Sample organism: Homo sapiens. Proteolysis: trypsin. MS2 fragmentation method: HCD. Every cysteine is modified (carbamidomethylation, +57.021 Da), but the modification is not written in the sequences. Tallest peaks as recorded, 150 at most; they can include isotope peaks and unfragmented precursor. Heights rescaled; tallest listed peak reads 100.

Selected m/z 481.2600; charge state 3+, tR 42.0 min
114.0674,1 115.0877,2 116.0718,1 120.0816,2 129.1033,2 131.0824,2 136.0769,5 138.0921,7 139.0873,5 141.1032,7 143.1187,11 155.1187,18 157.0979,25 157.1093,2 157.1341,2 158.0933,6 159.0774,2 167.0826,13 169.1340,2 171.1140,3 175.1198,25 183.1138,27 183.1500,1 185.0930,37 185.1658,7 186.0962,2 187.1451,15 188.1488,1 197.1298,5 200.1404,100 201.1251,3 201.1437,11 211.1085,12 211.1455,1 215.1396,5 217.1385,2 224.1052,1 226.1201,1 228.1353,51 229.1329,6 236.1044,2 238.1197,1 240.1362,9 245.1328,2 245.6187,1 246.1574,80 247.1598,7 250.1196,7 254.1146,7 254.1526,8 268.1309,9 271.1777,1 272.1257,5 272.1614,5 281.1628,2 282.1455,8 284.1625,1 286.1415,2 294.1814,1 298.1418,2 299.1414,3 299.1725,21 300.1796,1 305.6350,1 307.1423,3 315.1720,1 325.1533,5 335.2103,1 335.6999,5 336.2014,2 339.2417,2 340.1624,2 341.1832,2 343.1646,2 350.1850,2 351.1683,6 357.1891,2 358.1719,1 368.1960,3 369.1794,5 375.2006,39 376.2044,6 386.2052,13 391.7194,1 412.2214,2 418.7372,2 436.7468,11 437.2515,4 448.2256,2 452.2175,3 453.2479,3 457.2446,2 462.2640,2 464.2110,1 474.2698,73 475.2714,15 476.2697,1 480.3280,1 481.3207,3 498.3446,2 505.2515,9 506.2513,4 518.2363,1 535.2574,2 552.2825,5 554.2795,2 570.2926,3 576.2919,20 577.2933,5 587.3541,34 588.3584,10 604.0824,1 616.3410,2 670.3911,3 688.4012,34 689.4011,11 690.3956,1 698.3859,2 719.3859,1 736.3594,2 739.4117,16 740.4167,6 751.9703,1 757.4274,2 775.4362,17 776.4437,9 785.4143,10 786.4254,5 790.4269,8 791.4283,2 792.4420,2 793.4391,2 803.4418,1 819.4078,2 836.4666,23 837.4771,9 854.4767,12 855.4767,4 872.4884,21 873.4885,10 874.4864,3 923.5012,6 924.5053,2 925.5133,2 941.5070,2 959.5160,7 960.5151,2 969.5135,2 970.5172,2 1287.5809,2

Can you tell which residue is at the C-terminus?
R (arginine).

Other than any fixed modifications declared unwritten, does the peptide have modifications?
The answer is no.

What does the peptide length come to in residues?
It contains 14 residues.

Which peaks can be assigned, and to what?
175.1198 (y1 +R) | 246.1574 (y2 +A) | 375.2006 (y3 +E) | 474.2698 (y4 +V) | 587.3541 (y5 +L) | 294.1814 (y5++) | 688.4012 (y6 +T) | 775.4362 (y7 +S) | 872.4884 (y8 +P) | 436.7468 (y8++) | 959.5160 (y9 +S) | 228.1353 (b2 +NL) | 299.1725 (b3 +A) | 386.2052 (b4 +S) | 570.2926 (b6 +PS) | 157.1093 (y1-H2O) | 158.0933 (y1-NH3) | 229.1329 (y2-NH3) | 357.1891 (y3-H2O) | 358.1719 (y3-NH3) | 457.2446 (y4-NH3) | 670.3911 (y6-H2O) | 335.6999 (y6-H2O++) | 757.4274 (y7-H2O) | 854.4767 (y8-H2O) | 941.5070 (y9-H2O) | 211.1085 (b2-NH3) | 281.1628 (b3-H2O) | 282.1455 (b3-NH3) | 368.1960 (b4-H2O) | 369.1794 (b4-NH3) | 552.2825 (b6-H2O) | 736.3594 (b8-H2O) | 200.1404 (a2) | 271.1777 (a3) | 131.0824 (internal AS-CO) | 157.0979 (internal SP-CO) | 159.0774 (internal AS) | 167.0826 (internal SP-H2O) | 185.0930 (internal SP) | 187.1451 (internal TL-CO) | 197.1298 (internal TL-H2O) | 215.1396 (internal TL) | 254.1146 (internal SPS-H2O) | 254.1526 (internal LAS-H2O) | 268.1309 (internal PST-H2O) | 272.1257 (internal SPS) | 272.1614 (internal LAS) | 286.1415 (internal PST) | 343.1646 (internal ASPS) | 186.0962 (internal SP iso1) | 188.1488 (internal TL-CO iso1) | 201.1437 (a2 iso1) | 247.1598 (y2 iso1) | 336.2014 (y6-H2O++ iso1) | 376.2044 (y3 iso1) | 437.2515 (y8++ iso1) | 475.2714 (y4 iso1) | 588.3584 (y5 iso1) | 689.4011 (y6 iso1) | 776.4437 (y7 iso1) | 855.4767 (y8-H2O iso1) | 873.4885 (y8 iso1) | 874.4864 (y8 iso2) | 960.5151 (y9 iso1)

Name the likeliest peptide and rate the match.
NLASPSPSTLVEAR
Confidence: good
Next best: n/a

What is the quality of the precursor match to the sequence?
Error in ppm: +0.6 (calculated m/z 481.2597).